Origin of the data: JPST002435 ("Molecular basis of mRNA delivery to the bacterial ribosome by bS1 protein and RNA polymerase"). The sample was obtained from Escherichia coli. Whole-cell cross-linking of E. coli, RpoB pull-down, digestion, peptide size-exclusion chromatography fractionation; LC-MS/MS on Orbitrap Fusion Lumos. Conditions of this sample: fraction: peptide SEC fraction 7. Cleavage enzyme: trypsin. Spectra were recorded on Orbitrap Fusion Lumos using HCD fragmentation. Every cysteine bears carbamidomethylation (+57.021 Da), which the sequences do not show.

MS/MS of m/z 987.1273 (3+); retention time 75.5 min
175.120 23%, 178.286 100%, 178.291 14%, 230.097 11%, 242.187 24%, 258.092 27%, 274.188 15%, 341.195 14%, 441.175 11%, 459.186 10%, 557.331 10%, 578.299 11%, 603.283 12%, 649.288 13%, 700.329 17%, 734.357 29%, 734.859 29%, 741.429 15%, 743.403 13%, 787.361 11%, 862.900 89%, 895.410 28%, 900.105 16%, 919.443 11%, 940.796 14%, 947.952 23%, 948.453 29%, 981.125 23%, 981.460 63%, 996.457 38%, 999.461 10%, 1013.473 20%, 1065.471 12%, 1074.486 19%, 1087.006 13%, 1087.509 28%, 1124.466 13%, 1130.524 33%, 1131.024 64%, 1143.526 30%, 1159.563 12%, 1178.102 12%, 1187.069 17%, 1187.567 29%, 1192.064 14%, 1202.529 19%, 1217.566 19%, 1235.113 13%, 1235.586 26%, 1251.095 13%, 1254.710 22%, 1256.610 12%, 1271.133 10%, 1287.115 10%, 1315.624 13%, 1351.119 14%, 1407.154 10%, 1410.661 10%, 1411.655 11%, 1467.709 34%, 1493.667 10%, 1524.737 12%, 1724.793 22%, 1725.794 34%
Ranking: {"GGTDGAQLSFMGLPCPNLFTGGYNYHGK": "very strong"}
Formula: C131H191N35O40S2; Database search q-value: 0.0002; Source protein: Peptidase T (pepT, P65804); Neutral mass: 2958.360 Da; Order not fixed by the main ion series: G1-A6, P14-C15, P16-N17, G21-Y25, H26-K28
Fragment annotation: y15++ at 862.90, y20++ 13C at 1131.02, parent-H2O+++ 13C at 981.46, y9+ at 996.46, y13+ at 1467.71, y15+ 13C at 1725.79, y20++ at 1130.52, y10+ at 1143.53, y13++ 13C at 734.86, y13++ at 734.36, y21++ 13C at 1187.57, y17++ 13C at 948.45, y19++ 13C at 1087.51, y8+ at 895.41, internal-PC at 258.09, b13+ at 1235.59, parent-H2O+++ at 981.13, y17++ at 947.95, y15+ at 1724.79, y18++ at 1013.47, b13-H2O+ at 1217.57, b8+ at 700.33, y21++ at 1187.07, y3+ at 341.20, y22++ at 1251.10, y19++ at 1087.01, y11+ at 1256.61, b11+ at 1065.47, b6-H2O+ at 441.18, y16++ at 919.44, internal-PC-CO at 230.10, b9+ at 787.36, b6+ at 459.19